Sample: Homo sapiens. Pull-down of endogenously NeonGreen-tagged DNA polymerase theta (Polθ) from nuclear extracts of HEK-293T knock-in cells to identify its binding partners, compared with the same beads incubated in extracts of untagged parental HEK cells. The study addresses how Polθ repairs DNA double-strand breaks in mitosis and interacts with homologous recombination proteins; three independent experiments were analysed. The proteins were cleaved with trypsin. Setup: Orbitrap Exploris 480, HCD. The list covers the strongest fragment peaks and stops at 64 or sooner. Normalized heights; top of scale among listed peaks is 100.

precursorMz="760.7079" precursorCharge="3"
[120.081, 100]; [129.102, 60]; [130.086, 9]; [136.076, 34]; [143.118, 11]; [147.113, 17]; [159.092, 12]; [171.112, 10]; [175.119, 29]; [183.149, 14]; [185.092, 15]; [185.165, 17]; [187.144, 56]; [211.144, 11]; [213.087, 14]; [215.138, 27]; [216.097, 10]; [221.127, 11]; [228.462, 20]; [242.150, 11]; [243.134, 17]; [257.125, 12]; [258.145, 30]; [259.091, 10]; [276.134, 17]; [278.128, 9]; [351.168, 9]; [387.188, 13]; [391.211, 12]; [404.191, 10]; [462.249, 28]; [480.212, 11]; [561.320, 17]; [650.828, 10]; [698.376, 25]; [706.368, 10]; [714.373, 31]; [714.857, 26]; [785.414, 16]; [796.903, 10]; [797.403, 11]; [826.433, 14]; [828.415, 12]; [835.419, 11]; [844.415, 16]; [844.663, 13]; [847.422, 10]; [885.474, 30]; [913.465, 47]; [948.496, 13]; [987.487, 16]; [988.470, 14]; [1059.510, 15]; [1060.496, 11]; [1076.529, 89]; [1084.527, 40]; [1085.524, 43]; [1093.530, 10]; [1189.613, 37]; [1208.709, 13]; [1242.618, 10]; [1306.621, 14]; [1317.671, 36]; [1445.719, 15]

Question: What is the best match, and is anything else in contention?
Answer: SGLEEATFQQIYSQHVALCR
Reliability: 99%

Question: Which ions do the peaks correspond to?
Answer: immonium F = 120.081; y9 = 1076.529; y8 = 913.465; y10 = 1189.613; y11 = 1317.671; immonium Y = 136.076; b3 = 258.145; y1 = 175.119; y4 = 462.249; internal LE-CO = 215.138; y12-NH3 2+ = 714.857; y6 = 698.376; internal LE = 243.134; y5 = 561.320; internal FQ = 276.134; y9-NH3 = 1059.510; y12 = 1445.719; y7 = 826.433; b4 = 387.188; y3 = 391.211; internal QQ = 257.125; internal QI = 242.150; y13 2+ 13C = 797.403; internal GL-CO = 143.118; internal SQ = 216.097; internal FQQ = 404.191; y11-NH3 2+ = 650.828; internal GL = 171.112; internal EE = 259.091; y14 2+ = 847.422; y13 2+ = 796.903; y2 = 278.128

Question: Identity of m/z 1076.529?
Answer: Ion: y9. m/z: 1076.529. Corresponds to the last 9 residues (YSQHVALCR), charge 1+.